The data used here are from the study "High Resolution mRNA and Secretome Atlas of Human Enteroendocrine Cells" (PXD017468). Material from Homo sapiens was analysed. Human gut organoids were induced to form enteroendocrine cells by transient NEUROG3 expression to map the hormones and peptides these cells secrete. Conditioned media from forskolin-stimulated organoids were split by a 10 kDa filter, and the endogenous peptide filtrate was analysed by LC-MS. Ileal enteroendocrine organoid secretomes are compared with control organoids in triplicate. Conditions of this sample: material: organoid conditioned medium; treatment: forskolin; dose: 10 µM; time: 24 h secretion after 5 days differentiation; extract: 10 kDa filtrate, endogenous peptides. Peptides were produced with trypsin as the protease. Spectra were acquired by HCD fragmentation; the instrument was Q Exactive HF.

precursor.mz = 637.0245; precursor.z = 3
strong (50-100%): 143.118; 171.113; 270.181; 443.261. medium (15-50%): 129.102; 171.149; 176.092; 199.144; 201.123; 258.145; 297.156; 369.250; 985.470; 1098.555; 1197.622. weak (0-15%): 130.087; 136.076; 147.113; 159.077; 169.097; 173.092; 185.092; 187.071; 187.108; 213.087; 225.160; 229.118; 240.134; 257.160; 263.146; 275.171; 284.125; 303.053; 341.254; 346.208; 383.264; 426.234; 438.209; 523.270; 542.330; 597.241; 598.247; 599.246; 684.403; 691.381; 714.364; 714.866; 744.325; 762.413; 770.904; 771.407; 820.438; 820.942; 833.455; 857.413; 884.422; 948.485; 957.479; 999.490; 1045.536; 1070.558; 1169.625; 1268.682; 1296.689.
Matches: {"AVVVLTGGRGAEDAAVPAQK": 0.99}
Modified residues: none | Intensity explained: 64% | Organism: Homo sapiens | Order taken from the database: A1-V2, T6-D13
Fragment annotation: 129.10 y1-H2O; 130.09 y1-NH3; 143.12 a2; 147.11 y1; 159.08 internal-TG; 169.10 internal-PA; 171.11 b2; 171.15 internal-VV-CO; 187.07 internal-DA; 199.14 internal-VV; 257.16 y2-H2O; 258.15 y2-NH3; 270.18 b3; 275.17 y2; 297.16 internal-PAQ; 341.25 a4; 346.21 y3; 369.25 b4; 426.23 y4-NH3; 443.26 y4; 542.33 y5; 684.40 y7; 714.36 y15 2+; 714.87 y15 2+ M+1; 770.90 y16 2+; 771.41 y16 2+ M+1; 820.44 y17 2+; 820.94 y17 2+ M+1; 1296.69 b14